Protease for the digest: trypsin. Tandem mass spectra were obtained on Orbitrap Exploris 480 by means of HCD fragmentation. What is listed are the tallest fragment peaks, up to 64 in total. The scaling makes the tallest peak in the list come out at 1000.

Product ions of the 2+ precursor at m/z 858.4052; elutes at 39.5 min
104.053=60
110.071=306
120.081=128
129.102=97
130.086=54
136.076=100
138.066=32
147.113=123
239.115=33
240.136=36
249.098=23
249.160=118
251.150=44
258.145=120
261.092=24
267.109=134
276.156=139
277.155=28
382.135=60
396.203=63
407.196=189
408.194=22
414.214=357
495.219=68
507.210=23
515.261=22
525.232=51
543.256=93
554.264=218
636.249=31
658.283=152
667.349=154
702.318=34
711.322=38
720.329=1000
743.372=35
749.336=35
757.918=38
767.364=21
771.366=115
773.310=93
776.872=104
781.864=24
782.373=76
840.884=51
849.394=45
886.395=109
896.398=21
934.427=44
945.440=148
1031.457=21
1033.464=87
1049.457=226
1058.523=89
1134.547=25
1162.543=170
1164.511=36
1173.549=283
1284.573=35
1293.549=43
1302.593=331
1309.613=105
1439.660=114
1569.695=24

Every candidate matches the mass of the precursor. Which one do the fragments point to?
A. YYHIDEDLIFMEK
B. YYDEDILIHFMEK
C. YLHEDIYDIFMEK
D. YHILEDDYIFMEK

C: YLHEDIYDIFMEK. Matched b and y ions stand at 11 for A, 8 for B, 24 for C and 16 for D.

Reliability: 0.99
Fragment annotation: {"104.053": "Imm-M", "110.071": "Imm-H", "120.081": "Imm-F", "129.102": "y1-H2O", "130.086": "y1-NH3", "136.076": "Imm-Y", "147.113": "y1", "239.115": "internal HE-CO", "249.098": "internal HE-H2O", "249.160": "a2", "251.150": "internal LH", "258.145": "y2-H2O", "261.092": "internal ME", "267.109": "internal HE", "276.156": "y2", "277.155": "b2", "382.135": "internal HED", "396.203": "b3-H2O", "407.196": "y3", "414.214": "b3", "495.219": "internal LHED", "507.210": "internal DIYD", "515.261": "a4", "525.232": "b8^2+", "543.256": "b4", "554.264": "y4", "658.283": "b5", "667.349": "y5", "711.322": "y11-H2O^2+", "720.329": "y11^2+", "743.372": "a6", "771.366": "b6", "776.872": "y12^2+", "782.373": "y6", "849.394": "precursor-H2O^2+", "934.427": "b7", "945.440": "y7", "1031.457": "b8-H2O", "1049.457": "b8", "1058.523": "y8", "1134.547": "a9", "1162.543": "b9", "1173.549": "y9", "1284.573": "y10-H2O", "1302.593": "y10", "1309.613": "b10", "1439.660": "y11", "1569.695": "b12"}